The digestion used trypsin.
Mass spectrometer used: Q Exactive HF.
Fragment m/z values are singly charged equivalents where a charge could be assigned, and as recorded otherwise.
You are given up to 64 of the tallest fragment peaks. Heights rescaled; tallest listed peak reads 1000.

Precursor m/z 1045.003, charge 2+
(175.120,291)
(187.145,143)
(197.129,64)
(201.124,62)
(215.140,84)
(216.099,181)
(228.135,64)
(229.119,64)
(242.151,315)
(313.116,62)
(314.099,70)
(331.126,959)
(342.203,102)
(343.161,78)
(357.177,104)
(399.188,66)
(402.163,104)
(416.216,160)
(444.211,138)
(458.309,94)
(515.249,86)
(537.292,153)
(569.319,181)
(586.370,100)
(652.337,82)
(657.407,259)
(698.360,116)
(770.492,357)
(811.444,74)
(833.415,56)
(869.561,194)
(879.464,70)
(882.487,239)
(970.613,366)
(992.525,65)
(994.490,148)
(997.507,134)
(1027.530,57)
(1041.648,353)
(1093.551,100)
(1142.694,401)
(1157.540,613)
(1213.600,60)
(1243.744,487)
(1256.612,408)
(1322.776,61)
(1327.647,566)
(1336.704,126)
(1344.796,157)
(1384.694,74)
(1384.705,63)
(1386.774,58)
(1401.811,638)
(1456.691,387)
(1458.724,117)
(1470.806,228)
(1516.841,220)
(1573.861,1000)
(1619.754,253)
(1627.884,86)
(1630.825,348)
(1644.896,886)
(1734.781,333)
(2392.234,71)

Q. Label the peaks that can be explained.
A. 175.120 is y(1), 242.151 is b(3), 342.203 is internal LLD, 569.319 is y(5), 698.360 is y(6), 811.444 is y(7), 833.415 is b(8), 882.487 is y(8), 997.507 is y(9), 1157.540 is y(10), 1256.612 is y(11), 1327.647 is y(12), 1456.691 is y(13), 1619.754 is y(14), 1734.781 is y(15)

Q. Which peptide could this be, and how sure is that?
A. GALLDYEAVC[Carbamidomethyl]DALESGHLR
Probability: 0.99

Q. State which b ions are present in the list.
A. b3 and b8.

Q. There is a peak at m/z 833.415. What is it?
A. At m/z 833.415 the ion is b(8), which denotes the first 8 residues (GALLDYEA), charge 1+.

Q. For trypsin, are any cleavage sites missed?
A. Count: 0.